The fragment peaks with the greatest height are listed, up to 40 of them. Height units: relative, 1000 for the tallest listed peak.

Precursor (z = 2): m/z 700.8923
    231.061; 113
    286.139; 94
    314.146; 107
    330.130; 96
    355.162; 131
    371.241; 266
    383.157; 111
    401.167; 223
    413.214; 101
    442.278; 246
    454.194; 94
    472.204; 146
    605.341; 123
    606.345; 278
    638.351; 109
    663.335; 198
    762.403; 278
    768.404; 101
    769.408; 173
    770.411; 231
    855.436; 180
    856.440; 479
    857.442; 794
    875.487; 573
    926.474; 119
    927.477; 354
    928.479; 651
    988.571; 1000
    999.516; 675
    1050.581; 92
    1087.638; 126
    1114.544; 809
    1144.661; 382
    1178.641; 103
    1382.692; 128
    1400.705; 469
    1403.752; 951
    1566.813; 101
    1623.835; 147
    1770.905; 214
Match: GAQGVILVYDVTR(+10) - 0.99
Molecular formula: C56[13C]6H103N13[15N]4O19 | Precursor mass error: +0.1 ppm | Bonds covered: 6 of 12 | Taxon: Homo sapiens
Interpreted peaks: y5 663.335, y6 +V 762.403, y7 +L 875.487, y8 +I 988.571, y9 +V 1087.638, y10 +G 1144.661, b4 314.146, b5 +V 413.214, b10-17 999.516

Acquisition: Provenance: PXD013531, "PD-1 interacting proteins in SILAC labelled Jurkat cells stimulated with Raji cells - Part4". Sampled organism(s): Homo sapiens. Experimental condition: strain: Jurkat T cells with heavy-labelled Raji B cells; material: PD-1-OST affinity-purified complexes from cell lysate; extract: Strep-Tactin affinity purification. Proteins were cut into peptides with trypsin. Data were collected on Orbitrap Fusion Lumos. These are deconvoluted peaks, so an ion of higher charge, the precursor included, can appear at its 1+ m/z.